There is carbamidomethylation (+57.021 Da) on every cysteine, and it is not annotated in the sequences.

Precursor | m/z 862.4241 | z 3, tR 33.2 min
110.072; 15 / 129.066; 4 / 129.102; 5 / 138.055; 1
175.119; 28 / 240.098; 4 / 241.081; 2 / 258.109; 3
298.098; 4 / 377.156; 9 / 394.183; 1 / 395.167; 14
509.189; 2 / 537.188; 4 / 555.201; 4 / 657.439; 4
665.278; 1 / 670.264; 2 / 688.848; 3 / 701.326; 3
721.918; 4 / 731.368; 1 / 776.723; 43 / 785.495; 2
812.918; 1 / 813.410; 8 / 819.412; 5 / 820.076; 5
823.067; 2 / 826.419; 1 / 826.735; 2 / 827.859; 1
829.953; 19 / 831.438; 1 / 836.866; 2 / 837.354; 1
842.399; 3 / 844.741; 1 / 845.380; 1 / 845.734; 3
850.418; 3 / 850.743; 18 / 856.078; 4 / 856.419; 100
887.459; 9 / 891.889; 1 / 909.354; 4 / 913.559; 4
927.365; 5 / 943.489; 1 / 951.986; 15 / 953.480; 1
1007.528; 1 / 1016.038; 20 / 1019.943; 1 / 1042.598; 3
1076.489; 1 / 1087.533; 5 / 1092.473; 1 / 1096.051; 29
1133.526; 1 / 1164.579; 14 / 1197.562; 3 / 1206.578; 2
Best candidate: EQHCKEDSERLMEQQGALLKR (0.99)
Modified residues: only the fixed ones | Calculated mass: 2584.2486 Da | Precursor error: +0.7 ppm | Intensity explained: 83% | Bonds covered: 13 of 20 | Organism: Homo sapiens | Precursor neutral mass: 2584.250 Da | Order taken from the database: S8-E9, R10-M12, G16-K20
Peak identities: immonium H (110.072); int GA (129.066); y1 (175.119); b2-H2O (240.098); b2-NH3 (241.081); b2 (258.109); int HC (298.098); b3-H2O (377.156); b3 (395.167); b4-H2O (537.188); b4 (555.201); y6 (657.439); b5-H2O (665.278); y12(2+) (721.918); y19(3+) (776.723); y7 (785.495); y20(3+) (819.412); b13-H2O(2+) (827.859); y14(2+) (829.953); b13(2+) (836.866); prec-H2O(3+) (856.419); y15(2+) (887.459); b14-H2O(2+) (891.889); b7-H2O (909.354); y8 (913.559); b7 (927.365); y16(2+) (951.986); y17-NH3(2+) (1007.528); y17(2+) (1016.038); b17-H2O(2+) (1019.943); y9 (1042.598); b18-H2O(2+) (1076.489); y18-NH3(2+) (1087.533); y18(2+) (1096.051); b19-NH3(2+) (1133.526); y19(2+) (1164.579); b20-NH3(2+) (1197.562)

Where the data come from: Species sampled: Homo sapiens. Conditions of this sample: material: ejaculated spermatozoa. Digestion enzyme: trypsin. Which fragmentation method? HCD.